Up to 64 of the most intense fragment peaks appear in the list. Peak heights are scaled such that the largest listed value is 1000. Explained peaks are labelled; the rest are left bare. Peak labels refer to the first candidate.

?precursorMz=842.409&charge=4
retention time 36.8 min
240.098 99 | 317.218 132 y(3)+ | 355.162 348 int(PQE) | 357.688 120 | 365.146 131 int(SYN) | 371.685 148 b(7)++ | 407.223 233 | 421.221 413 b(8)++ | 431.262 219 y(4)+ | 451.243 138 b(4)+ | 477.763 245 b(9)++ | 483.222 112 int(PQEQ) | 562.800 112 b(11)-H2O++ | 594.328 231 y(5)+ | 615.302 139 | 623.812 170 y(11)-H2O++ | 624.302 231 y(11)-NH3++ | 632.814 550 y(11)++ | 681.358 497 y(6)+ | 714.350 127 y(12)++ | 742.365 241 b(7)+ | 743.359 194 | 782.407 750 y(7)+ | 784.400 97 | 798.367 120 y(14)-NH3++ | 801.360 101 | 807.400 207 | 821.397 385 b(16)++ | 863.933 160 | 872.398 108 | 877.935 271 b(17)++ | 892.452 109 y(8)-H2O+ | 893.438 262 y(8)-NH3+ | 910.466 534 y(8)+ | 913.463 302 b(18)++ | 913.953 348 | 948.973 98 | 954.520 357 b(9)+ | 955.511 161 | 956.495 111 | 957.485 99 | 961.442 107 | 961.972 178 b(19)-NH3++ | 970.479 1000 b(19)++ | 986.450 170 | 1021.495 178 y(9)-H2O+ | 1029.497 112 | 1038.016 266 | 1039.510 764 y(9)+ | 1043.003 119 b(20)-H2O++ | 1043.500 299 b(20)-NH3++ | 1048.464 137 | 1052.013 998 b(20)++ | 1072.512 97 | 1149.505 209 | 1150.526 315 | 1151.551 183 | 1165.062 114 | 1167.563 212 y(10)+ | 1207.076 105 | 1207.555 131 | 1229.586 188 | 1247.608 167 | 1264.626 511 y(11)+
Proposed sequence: KQGHGSFVITSSMSGHIANYPQEQTSYNVAK, 99%
PTMs: none
Monoisotopic mass: 3365.6099 Da
Intensity explained: 71%
Bond coverage: 17 of 30
Observed mass: 3365.607 Da
Order taken from the database: K1-H4, G5-F7, T10-H16, V29-K31

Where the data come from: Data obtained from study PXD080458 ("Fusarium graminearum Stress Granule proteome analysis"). Sample organism: Fusarium graminearum. Sample conditions: extract: stress granule-enriched fraction. The sample was digested using trypsin. Mass spectrometer: Q Exactive.